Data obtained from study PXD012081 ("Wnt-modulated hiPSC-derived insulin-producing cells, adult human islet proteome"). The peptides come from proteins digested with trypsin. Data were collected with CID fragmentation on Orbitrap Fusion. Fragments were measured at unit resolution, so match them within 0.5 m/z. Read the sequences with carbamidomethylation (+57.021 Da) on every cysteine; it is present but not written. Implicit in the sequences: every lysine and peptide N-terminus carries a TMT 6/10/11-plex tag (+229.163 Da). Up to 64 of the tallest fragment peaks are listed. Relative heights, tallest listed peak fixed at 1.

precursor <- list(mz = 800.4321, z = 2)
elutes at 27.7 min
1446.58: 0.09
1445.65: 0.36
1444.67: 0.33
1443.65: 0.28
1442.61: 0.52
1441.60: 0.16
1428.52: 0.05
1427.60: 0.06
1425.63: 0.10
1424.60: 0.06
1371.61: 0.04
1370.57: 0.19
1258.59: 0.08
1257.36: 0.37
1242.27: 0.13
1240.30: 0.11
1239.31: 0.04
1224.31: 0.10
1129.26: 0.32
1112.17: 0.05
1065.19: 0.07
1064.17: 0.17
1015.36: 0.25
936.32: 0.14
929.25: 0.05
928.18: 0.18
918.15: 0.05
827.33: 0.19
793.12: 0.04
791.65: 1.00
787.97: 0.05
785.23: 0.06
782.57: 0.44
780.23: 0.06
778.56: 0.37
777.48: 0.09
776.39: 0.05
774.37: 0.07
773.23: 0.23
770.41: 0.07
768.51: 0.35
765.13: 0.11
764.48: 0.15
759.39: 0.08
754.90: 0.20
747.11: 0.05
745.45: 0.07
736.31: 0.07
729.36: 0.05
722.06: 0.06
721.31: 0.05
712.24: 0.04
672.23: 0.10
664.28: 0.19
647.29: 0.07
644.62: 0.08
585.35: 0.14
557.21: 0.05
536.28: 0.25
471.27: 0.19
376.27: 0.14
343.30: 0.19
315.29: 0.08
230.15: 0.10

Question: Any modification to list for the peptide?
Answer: No reportable modification.

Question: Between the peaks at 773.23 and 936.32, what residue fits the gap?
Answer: Spacing 163.09 -> tyrosine (Y), residue mass 163.06.

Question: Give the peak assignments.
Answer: y1 = 376.27 | y2 = 536.28 | y3 = 664.28 | y4 = 827.33 | y5 = 928.18 | y6 = 1015.36 | y7 = 1129.26 | y8 = 1257.36 | b1 = 343.30 | b2 = 471.27 | b3 = 585.35 | b4 = 672.23 | b5 = 773.23 | b6 = 936.32 | b8 = 1224.31 | y3-NH3 = 647.29 | y8-NH3 = 1240.30 | a1 = 315.29 | a3 = 557.21 | a5 = 745.45 | parent-H2O 2+ = 791.65 | b5 isotope = 774.37 | y5 isotope = 929.25

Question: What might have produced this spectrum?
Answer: {"LQNSTYQCK": "confident, 99%"}

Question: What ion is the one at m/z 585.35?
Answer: The m/z 585.35 peak is b3, meaning the first 3 residues (LQN), charge 1+.